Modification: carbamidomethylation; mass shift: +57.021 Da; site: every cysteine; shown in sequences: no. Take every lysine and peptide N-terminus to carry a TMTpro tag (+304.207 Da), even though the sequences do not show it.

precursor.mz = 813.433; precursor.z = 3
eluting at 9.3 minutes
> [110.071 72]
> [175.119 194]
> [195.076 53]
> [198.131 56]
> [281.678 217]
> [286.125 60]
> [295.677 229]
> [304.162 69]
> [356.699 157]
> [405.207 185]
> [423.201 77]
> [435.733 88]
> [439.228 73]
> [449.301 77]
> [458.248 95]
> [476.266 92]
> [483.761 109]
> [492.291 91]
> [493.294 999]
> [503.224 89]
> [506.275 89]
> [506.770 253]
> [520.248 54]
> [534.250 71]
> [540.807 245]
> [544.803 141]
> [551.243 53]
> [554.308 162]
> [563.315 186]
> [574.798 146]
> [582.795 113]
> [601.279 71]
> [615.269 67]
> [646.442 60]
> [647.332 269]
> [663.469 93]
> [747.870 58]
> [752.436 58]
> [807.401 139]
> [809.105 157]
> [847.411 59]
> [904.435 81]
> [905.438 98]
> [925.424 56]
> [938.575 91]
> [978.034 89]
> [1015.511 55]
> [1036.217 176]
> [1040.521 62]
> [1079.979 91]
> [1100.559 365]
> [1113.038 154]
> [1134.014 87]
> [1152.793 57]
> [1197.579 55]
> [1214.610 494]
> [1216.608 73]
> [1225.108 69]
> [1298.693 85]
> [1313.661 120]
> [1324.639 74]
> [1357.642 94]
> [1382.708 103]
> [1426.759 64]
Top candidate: STPPPNNLVNPVQELETER [99%]
PTMs: only the fixed ones | Elemental formula: C99[13C]7H173N27[15N]2O36 | Calculated monoisotopic mass: 2437.2774 Da | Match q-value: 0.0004 | Order taken from the database: S1-T2, P3-N7, P11-V12, Q13-E14
Matched peaks: [(175.119, "y1"), (304.162, "y2"), (405.207, "y3"), (423.201, "PPNN internal"), (439.228, "PNNL internal"), (493.294, "b2"), (520.248, "PPPNN internal"), (534.250, "y4"), (647.332, "y5"), (904.435, "y7"), (1015.511, "y18-NH3++"), (1100.559, "y9"), (1197.579, "y10-NH3"), (1214.610, "y10"), (1313.661, "y11"), (1426.759, "y12")]

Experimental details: Origin (species): Homo sapiens. Conditions of this sample: run type: fraction series; material: spinal cord tissue; extract: high-pH reversed-phase peptide fraction; fraction: 60. Proteins were cut into peptides with trypsin. How were the spectra acquired? On Orbitrap Astral, using HCD.